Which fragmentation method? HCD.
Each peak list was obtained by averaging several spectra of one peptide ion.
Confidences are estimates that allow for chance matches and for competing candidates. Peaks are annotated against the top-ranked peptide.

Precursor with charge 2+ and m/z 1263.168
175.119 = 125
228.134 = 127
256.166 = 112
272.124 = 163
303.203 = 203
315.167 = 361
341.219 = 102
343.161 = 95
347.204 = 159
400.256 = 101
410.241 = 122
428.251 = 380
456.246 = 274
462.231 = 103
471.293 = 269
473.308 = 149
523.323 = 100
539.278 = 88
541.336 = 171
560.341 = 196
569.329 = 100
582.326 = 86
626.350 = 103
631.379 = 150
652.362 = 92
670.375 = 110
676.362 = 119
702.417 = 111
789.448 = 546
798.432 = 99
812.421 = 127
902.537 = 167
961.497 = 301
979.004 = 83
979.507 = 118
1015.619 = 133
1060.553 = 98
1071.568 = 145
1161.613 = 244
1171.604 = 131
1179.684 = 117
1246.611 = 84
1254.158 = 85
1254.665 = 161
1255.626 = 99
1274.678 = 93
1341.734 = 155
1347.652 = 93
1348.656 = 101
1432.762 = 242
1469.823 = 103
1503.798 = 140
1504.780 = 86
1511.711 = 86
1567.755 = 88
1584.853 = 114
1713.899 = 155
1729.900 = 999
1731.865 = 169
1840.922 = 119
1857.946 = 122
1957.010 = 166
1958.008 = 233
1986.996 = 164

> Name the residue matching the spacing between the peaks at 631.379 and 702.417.
It works out to 71.038, which fits alanine (A) (residue mass 71.037).

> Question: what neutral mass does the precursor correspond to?
2524.321 Da. Working: subtract the proton mass 1.00728 from the m/z, then multiply by 2.

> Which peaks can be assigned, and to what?
789.448 -> y9; 428.251 -> a5; 315.167 -> int SGLG; 456.246 -> b5; 1958.008 -> y18 M+1; 303.203 -> y3; 560.341 -> y6; 541.336 -> a6; 902.537 -> y10; 1957.010 -> y18; 272.124 -> int AEA; 1254.665 -> precursor-NH3++; 1341.734 -> y13; 1713.899 -> y16; 631.379 -> y7; 473.308 -> y5; 1015.619 -> y11; 812.421 -> b8; 228.134 -> int GLG; 979.507 -> y18++ M+1; 1584.853 -> y15; 256.166 -> b3; 702.417 -> y8; 626.350 -> b7; 1469.823 -> y14; 1348.656 -> b12 M+1; 569.329 -> b6; 1347.652 -> b12; 1254.158 -> precursor-H2O++; 979.004 -> y18++

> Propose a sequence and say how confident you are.
1. AIAEALGWEDKYYLISAASGLGVK, probability 99%

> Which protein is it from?
GTPase ObgE/CgtA (obgE, P42641), residues 299 to 322.

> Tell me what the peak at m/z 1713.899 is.
The signal at m/z 1713.899 corresponds to y16, namely the last 16 residues (EDKYYLISAASGLGVK), charge 1+.

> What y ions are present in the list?
y3, y5, y6, y7, y8, y9, y10, y11, y13, y14, y15, y16 and y18.

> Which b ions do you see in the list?
b3, b5, b6, b7, b8 and b12.